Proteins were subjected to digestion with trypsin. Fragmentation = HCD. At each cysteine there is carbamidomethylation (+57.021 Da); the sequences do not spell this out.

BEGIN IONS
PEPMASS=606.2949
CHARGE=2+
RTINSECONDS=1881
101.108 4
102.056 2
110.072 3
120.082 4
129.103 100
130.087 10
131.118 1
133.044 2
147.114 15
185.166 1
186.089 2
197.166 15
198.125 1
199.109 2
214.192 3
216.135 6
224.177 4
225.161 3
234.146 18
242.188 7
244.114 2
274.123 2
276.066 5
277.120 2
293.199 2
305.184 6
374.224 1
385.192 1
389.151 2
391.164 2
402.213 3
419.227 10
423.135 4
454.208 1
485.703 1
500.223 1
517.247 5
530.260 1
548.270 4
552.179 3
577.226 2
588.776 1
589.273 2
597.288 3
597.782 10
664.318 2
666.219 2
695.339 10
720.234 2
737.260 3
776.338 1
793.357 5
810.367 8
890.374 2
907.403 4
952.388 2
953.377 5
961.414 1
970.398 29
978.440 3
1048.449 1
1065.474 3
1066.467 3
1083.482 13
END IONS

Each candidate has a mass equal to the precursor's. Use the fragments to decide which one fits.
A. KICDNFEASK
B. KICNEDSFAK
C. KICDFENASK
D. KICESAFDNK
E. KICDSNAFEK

Candidate C. Matched ions (b and y): 15 for A, 8 for B, 18 for C, 8 for D and 10 for E.

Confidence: very strong
Fragment ions: 129.103: y1-H2O, 970.398: y8, 234.146: y2, 147.114: y1, 1083.482: y9, 597.782: precursor-NH3++, 130.087: y1-NH3, 419.227: y4, 695.339: y6, 810.367: y7, 242.188: b2, 305.184: y3, 216.135: y2-H2O, 793.357: b6, 276.066: CD internal, 517.247: b4, 953.377: y8-NH3, 101.108: a1, 423.135: CDF internal, 224.177: b2-H2O, 907.403: b7, 548.270: y5, 120.082: imm F, 225.161: b2-NH3, 978.440: b8, 552.179: CDFE internal, 214.192: a2, 597.288: precursor-H2O++, 1065.474: b9, 133.044: imm C(cam), 952.388: y8-H2O, 664.318: b5, 389.151: ICD internal, 277.120: FE internal, 890.374: b7-NH3, 274.123: IC internal, 186.089: NA internal, 102.056: imm E, 391.164: FEN internal, 485.703: y8++, 374.224: a3, 1048.449: b9-NH3, 961.414: b8-NH3, 776.338: b6-NH3, 530.260: y5-H2O, 500.223: b4-NH3, 454.208: b7++, 385.192: b3-NH3